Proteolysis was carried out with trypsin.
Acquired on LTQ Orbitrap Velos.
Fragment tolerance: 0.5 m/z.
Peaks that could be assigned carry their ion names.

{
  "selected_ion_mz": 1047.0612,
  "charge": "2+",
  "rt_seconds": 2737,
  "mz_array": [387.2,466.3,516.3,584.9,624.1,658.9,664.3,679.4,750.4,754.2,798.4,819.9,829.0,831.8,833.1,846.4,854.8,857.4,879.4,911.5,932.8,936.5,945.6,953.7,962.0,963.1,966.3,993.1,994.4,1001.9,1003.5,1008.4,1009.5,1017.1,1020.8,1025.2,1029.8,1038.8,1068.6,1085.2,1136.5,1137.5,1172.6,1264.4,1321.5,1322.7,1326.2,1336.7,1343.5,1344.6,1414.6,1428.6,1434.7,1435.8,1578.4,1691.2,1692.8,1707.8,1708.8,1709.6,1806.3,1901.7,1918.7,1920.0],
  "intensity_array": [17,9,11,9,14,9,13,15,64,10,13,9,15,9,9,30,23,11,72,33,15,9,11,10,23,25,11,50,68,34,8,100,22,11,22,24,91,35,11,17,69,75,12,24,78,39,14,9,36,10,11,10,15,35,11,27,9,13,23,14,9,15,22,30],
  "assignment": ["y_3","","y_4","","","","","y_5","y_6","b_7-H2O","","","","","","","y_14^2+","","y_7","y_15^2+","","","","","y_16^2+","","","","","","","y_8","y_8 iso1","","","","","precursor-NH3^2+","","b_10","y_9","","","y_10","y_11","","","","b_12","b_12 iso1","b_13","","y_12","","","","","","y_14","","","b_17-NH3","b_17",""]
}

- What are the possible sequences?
  GLTLNC[Carbamidomethyl]LGKKEEAYELVR
Confidence: almost certain, 99%

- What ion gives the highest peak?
  m/z: 1008.4 | Ion: y_8 | Description: the last 8 residues (EEAYELVR), charge 1+